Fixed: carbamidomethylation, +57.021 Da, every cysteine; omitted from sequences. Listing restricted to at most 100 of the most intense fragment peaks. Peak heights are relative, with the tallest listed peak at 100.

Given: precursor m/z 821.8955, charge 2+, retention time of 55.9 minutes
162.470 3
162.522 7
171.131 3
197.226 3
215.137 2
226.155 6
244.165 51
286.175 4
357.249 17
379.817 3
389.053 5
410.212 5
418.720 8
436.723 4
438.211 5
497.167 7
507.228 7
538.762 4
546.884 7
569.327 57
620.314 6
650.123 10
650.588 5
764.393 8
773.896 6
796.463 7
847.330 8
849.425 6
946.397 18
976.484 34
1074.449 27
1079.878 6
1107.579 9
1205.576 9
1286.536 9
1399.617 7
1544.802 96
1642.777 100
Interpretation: AQTHS[Phospho]LEVQPDLPK
P(correct): 99%
Close rivals: none in contention
Mods: phosphorylation on S5 | Molecular formula: C68H112N19O26P | Theoretical neutral mass: 1641.7764 Da | Error: +0.1 ppm | Matched intensity: 65% | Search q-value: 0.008 | Peptide ends: one end was not made by the enzyme
Peak annotations: 244.165 [y2], 357.249 [y3], 569.327 [y5], 796.463 [y7], 1205.576 [y10], 438.211 [b4], 847.330 [b7], 946.397 [b8], 1074.449 [b9], 1286.536 [b11], 1399.617 [b12], 226.155 [y2-H2O], 507.228 [b5-H3PO4], 620.314 [b6-H3PO4], 976.484 [b9-H3PO4], 410.212 [a4], 1642.777 [parent]

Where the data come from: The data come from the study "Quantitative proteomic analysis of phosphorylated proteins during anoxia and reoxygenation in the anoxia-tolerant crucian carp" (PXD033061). The specimen is from Carassius carassius. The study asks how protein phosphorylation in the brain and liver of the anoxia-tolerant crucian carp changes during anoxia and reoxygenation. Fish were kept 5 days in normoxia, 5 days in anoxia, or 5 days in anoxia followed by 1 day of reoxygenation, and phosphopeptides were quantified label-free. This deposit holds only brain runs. Sample conditions: material: brain; extract: phosphopeptides (TiO2 enrichment). The digesting enzyme was trypsin. Source instrument: Q Exactive.